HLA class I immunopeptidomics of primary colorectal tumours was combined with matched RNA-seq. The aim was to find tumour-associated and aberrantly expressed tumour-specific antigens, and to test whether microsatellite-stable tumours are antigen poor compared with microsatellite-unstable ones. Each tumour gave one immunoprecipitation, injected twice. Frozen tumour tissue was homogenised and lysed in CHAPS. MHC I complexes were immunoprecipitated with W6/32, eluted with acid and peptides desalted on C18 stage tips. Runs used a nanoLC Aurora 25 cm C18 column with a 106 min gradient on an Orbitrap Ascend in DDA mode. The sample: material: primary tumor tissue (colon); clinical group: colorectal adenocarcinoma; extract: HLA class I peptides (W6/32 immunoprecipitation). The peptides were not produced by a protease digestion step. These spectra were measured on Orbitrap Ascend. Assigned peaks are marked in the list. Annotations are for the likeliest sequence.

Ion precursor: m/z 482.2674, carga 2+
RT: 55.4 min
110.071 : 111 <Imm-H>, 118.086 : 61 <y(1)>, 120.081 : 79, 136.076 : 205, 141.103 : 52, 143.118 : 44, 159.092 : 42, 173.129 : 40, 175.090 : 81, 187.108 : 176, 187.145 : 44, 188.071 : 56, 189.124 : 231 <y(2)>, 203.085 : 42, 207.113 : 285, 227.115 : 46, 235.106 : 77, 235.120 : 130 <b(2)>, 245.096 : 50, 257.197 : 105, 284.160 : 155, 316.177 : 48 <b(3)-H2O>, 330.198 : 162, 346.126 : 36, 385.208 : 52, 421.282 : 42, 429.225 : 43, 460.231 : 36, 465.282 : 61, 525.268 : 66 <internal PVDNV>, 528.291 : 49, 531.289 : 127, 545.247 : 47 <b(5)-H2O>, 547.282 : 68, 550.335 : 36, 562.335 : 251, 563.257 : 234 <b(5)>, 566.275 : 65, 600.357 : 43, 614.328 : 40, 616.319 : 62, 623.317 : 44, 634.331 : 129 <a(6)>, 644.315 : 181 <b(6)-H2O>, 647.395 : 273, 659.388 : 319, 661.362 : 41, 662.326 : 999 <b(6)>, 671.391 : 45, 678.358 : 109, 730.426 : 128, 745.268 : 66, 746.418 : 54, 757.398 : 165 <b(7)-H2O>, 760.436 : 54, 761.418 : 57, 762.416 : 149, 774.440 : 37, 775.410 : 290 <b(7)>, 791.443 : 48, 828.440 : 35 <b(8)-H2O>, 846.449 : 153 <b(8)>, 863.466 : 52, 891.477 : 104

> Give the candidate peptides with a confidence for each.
{"HPVDNVIAV": "secure, 99%"}

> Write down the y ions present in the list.
y1 and y2.

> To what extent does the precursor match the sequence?
From the calculated m/z, 482.2665, an error of +1.8 ppm follows.